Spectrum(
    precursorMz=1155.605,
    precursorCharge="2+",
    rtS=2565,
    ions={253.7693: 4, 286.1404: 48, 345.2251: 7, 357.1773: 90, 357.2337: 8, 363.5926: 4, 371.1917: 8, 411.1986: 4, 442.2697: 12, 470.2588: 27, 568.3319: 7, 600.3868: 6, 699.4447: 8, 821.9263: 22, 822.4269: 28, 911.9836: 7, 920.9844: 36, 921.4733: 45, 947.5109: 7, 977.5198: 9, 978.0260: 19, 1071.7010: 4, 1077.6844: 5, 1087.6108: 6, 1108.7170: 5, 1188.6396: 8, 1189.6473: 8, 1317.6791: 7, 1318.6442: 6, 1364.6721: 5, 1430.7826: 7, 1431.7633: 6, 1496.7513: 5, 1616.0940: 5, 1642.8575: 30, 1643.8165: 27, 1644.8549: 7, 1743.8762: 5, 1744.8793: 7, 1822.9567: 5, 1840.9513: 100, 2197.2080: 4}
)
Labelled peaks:
345.2251 y3
600.3868 y6
699.4447 y7
1087.6108 y10
1188.6396 y11
1317.6791 y12
1430.7826 y13
1642.8575 y15
821.9263 y15^2
1743.8762 y16
1840.9513 y17
920.9844 y17^2
977.5198 y18^2
286.1404 b3
357.1773 b4
470.2588 b5
1496.7513 b14
1822.9567 y17-H2O
911.9836 y17-H2O^2
442.2697 a5
822.4269 y15^2+i
978.0260 y18^2+i
1189.6473 y11+i
1744.8793 y16+i
Potential peptides:
- DVAALPTPDLETC[+57.0215]LDVAALLGR 0.99
Formula: C100H168N26O34S
Backbone bonds with an ion: 13 of 21
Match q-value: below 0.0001
Organism: Myxococcus xanthus
Stretches of unproven order: D1-A3, P8-D9, C13-L14, A17-L19, L20-R22

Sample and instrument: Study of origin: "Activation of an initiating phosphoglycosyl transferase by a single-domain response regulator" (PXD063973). The sample was obtained from Myxococcus xanthus DK 1622. Experimental condition: strain: DK1622 background; material: cells. Cleaved with trypsin. Spectra were recorded on Orbitrap Exploris 480 using HCD fragmentation.